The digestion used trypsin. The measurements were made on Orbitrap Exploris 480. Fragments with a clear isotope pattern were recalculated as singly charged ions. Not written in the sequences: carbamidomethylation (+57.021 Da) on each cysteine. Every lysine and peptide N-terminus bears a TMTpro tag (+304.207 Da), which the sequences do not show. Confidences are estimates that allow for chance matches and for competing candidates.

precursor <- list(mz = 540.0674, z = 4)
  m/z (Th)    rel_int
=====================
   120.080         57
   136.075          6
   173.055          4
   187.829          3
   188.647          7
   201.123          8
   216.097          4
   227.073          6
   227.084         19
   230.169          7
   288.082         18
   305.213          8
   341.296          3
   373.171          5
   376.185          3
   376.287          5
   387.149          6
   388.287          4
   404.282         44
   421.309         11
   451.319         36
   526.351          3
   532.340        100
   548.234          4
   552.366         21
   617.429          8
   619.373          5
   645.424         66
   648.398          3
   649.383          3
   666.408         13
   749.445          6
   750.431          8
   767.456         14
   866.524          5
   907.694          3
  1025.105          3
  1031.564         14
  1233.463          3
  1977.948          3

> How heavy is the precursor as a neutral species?
Neutral mass = 4 × (m/z − 1.00728) = 2156.240 Da.

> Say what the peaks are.
120.080: Imm-F | 173.055: int GD | 201.123: int VT | 216.097: int TN | 288.082: int GDD | 305.213: intact tag | 376.185: int DLF | 376.287: a1 | 387.149: int VGDD | 404.282: b1 | 451.319: y1 | 532.340: b2 | 552.366: y2 | 617.429: a3 | 645.424: b3 | 648.398: y3-18 | 649.383: y3-17 | 666.408: y3 | 749.445: y4-18 | 750.431: y4-17 | 767.456: y4 | 866.524: y5 | 1031.564: b7

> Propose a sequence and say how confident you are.
VQLVGDDLFVTNTK (prob. 99%)

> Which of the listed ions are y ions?
y1, y2, y3, y4 and y5.